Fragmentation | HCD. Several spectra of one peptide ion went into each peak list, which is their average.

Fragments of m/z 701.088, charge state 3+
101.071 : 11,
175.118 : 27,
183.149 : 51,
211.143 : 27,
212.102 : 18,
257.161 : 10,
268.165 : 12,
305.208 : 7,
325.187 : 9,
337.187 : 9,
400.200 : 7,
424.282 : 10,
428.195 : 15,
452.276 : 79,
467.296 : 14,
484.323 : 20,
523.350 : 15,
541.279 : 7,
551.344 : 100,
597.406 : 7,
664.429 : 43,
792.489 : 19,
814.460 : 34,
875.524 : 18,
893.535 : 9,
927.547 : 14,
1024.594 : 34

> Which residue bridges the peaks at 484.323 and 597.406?
The spacing of 113.083 matches leucine or isoleucine (L/I), whose residue mass is 113.084.

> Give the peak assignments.
y1 at 175.118, y4 at 484.323, y5 at 597.406, y7 at 814.460, y8 at 927.547, y9 at 1024.594, b1 at 452.276, b2 at 551.344, b3 at 664.429, b4 at 792.489, b5 at 893.535, y2-NH3 at 257.161, y4-NH3 at 467.296, b5-H2O at 875.524, a1 at 424.282, a2 at 523.350, PL-CO internal at 183.149, PL internal at 211.143, PLG internal at 268.165, PLGC[Carbamidomethyl] internal at 428.195, PLGC[Carbamidomethyl]L internal at 541.279, imm(Q) at 101.071, tag ion at 305.208

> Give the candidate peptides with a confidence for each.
{"[iTRAQ8plex]-FVIQTLAPLGC[Carbamidomethyl]LPIVR": 0.99}

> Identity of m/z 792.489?
At m/z 792.489: b4, corresponding to the first 4 residues (FVIQ), charge 1+.

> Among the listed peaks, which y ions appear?
y1, y4, y5, y7, y8 and y9.